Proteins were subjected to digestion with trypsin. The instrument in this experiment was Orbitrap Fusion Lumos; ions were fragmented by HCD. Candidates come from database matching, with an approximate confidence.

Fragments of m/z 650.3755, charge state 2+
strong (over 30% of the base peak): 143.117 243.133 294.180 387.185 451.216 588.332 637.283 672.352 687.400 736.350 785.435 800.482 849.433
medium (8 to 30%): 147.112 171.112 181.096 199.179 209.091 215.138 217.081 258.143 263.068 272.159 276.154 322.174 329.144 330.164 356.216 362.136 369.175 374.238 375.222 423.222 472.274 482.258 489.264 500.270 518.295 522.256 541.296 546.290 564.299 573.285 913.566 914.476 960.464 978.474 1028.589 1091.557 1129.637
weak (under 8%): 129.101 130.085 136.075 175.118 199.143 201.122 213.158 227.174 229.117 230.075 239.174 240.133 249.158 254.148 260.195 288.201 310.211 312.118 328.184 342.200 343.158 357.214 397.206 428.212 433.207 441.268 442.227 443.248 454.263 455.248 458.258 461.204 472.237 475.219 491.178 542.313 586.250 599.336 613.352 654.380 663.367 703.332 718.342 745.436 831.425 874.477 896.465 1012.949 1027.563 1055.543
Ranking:
1) GITDILVVDNLK | 99%
Monoisotopic mass: 1298.7446 Da
Bonds covered: 10 of 11
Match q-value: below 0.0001
Observed mass: 1298.736 Da
Annotated peaks:
* 800.482 = y7
* 687.400 = y6
* 588.332 = y5
* 143.117 = a2
* 387.185 = b4
* 489.264 = y4
* 1129.637 = y10
* 1028.589 = y9
* 171.112 = b2
* 913.566 = y8
* 374.238 = y3
* 330.164 = int(ITD)
* 500.270 = b5
* 369.175 = b4-H2O
* 472.274 = a5
* 147.112 = y1
* 482.258 = b5-H2O
* 272.159 = b3
* 329.144 = int(VDN)
* 260.195 = y2
* 443.248 = int(ITDI)
* 472.237 = y4-NH3
* 130.085 = y1-NH3
* 129.101 = y1-H2O
* 342.200 = int(DIL)
* 357.214 = y3-NH3
* 442.227 = int(VDNL)
* 613.352 = b6
* 441.268 = int(DILV)
* 428.212 = int(VVDN)
* 343.158 = int(DNL)
* 254.148 = b3-H2O